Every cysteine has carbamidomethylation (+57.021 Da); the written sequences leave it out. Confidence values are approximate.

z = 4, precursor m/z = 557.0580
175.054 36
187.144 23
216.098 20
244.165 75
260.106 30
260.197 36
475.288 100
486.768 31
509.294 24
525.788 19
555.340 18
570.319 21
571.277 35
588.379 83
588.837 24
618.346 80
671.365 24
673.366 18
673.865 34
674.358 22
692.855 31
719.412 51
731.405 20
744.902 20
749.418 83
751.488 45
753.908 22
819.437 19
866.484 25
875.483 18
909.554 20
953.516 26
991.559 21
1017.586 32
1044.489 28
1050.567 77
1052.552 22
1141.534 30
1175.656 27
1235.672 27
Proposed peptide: GTTLPRIAVHEPSFMISQLK - 90%
Calculated monoisotopic mass: 2224.2038 Da
Precursor mass error: -0.4 ppm
Intensity explained: 40%
Protein: Stromal interaction molecule 2 (STIM2, Q9P246)
Species: Homo sapiens
Precursor neutral mass: 2224.203 Da
Order taken from the database: G1-L4, P5-V9, H10-E11, S17-Q18, L19-K20
Peak identities: 260.197 -> y2, 475.288 -> y4, 719.412 -> y6, 866.484 -> y7, 953.516 -> y8, 1050.567 -> y9, 525.788 -> y9^2, 618.346 -> y16^3, 909.554 -> b9, 1175.656 -> b11, 753.908 -> b14^2, 819.437 -> b15^2, 671.365 -> b13-H2O^2, 744.902 -> b14-H2O^2, 216.098 -> internal SQ

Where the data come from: The sample was prepared from Homo sapiens. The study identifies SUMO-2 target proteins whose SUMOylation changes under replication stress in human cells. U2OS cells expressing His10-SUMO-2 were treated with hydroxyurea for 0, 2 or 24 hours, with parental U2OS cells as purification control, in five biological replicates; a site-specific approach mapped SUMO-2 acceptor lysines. Proteolysis: trypsin. Precursor fragmentation: HCD.